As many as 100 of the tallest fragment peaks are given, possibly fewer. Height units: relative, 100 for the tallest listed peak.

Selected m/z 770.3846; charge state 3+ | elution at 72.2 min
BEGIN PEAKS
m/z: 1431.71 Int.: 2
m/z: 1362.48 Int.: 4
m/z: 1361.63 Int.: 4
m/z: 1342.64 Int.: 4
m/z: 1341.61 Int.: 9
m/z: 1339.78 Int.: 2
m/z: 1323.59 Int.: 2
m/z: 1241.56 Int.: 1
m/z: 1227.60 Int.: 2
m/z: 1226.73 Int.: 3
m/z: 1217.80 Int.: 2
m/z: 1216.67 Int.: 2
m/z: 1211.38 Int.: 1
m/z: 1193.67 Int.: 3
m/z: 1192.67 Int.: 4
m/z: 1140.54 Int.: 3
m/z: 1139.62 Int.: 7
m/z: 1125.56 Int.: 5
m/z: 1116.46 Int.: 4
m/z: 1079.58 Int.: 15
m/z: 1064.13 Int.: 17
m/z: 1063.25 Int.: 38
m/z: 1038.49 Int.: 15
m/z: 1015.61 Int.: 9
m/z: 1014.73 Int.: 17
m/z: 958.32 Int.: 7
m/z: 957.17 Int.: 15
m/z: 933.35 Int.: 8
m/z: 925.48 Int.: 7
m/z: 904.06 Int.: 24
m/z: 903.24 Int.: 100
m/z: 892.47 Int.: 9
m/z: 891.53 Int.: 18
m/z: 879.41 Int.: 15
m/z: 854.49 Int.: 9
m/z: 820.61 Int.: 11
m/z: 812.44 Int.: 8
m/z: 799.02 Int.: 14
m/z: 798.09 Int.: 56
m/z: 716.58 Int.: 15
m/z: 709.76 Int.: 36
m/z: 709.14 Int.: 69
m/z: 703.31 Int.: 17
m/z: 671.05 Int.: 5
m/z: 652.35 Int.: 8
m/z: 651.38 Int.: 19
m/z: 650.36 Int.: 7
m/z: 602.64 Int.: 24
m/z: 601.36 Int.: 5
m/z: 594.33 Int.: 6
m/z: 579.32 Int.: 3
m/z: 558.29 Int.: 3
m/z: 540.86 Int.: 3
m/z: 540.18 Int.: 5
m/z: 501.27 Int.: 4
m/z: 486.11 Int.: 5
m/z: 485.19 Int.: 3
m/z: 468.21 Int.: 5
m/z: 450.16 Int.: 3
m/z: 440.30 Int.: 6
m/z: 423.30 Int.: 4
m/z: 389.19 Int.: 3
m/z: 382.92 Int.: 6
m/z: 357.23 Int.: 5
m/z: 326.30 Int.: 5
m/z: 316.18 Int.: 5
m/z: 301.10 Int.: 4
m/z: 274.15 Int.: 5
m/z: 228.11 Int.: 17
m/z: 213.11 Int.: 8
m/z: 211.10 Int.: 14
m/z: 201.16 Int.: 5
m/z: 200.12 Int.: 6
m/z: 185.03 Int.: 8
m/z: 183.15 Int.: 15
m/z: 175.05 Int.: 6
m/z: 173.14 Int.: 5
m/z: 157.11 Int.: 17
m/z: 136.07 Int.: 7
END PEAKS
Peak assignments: 175.05: y1+ +R, 450.16: y3+ +KF, 594.33: y5+ +GS, 651.38: y6+ +G, 326.30: y6++, 382.92: y7++ +L, 879.41: y8+ +D, 440.30: y8++, 1079.58: y10+ +SL, 1192.67: y11+ +L, 1339.78: y12+ +F, 820.61: y15++ +NGE, 957.17: y18++ +GSE, 1014.73: y19++ +D, 1063.25: y20++ +P, 709.14: y20+++, 185.03: b2+ +AI, 650.36: b13-H2O++, 157.11: a2+ or y1-H2O+, 652.35: y6+ 13C, 1193.67: y11+ 13C
Top hit: AIPDGSENGEFLSLDLGGSKFR, firm
Modified residues: none
Theoretical neutral mass: 2308.1335 Da
Precursor mass error: -0.7 ppm
Protein match: Hexokinase HKDC1 (Hkdc1, Q91W97)
Location: 70-91
Protein's organism: Mus musculus
Precursor neutral mass: 2308.132 Da

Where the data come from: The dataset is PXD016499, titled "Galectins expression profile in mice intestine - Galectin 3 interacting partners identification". The sample was obtained from Mus musculus. Recorded for this sample: strain: C57BL/6; material: jejunum enterocytes. Proteins were subjected to digestion with trypsin. Tandem mass spectra were obtained by HCD. MS2 resolution: low (0.5 m/z tolerance).